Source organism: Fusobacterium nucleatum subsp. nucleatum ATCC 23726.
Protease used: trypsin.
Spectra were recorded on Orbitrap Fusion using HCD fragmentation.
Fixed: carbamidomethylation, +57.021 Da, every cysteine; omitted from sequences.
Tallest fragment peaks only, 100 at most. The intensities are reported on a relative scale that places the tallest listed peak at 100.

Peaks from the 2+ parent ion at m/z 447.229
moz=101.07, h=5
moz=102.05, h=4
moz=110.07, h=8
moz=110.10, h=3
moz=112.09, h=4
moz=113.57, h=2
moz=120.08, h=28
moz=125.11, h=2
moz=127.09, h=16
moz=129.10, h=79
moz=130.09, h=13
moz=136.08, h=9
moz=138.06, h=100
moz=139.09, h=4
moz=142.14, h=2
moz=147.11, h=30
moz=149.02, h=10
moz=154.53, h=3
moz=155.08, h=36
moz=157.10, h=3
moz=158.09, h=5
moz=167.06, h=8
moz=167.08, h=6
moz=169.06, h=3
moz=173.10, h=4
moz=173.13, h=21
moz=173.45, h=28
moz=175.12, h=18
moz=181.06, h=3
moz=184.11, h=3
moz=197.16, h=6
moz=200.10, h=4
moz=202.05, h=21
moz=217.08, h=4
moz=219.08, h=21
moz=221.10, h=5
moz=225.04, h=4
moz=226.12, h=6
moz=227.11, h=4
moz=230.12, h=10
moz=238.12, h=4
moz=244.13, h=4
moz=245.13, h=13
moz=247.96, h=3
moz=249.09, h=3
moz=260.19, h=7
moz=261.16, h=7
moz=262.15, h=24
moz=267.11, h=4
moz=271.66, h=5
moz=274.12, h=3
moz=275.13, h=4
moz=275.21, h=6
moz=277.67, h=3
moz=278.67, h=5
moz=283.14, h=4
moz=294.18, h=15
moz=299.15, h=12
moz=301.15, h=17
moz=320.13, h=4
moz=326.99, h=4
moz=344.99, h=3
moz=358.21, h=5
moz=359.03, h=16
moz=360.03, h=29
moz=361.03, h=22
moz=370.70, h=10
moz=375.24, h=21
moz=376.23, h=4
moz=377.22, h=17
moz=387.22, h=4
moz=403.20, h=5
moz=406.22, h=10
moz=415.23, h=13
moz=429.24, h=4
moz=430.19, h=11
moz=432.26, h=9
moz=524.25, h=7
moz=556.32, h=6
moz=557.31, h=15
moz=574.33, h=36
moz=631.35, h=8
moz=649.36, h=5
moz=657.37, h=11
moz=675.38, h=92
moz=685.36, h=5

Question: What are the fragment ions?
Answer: {"175.12": "y1 +R", "262.15": "y2 +S", "375.24": "y3 +I", "574.33": "y5 +QA", "675.38": "y6 +T", "219.08": "b2 +AM[+15.9949]", "320.13": "b3 +T", "158.09": "y1-17", "245.13": "y2-17", "358.21": "y3-17", "429.24": "y4-17", "556.32": "y5-18", "557.31": "y5-17", "278.67": "y5-18^2", "657.37": "y6-18", "403.20": "y7-17^2", "155.08": "b2-64", "415.23": "precursor-64^2", "283.14": "int(TQA-18)", "301.15": "int(TQA)", "101.07": "Q immonium", "112.09": "R-17 immonium"}

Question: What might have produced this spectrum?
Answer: AM[+15.9949]TQAISR (very high)

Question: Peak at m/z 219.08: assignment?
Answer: m/z 219.08 is identified as b2, representing the first 2 residues (AM), charge 1+.

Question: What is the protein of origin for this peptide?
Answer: Small ribosomal subunit protein uS3 (rpsC, Q8RIG1), residues 134 to 141.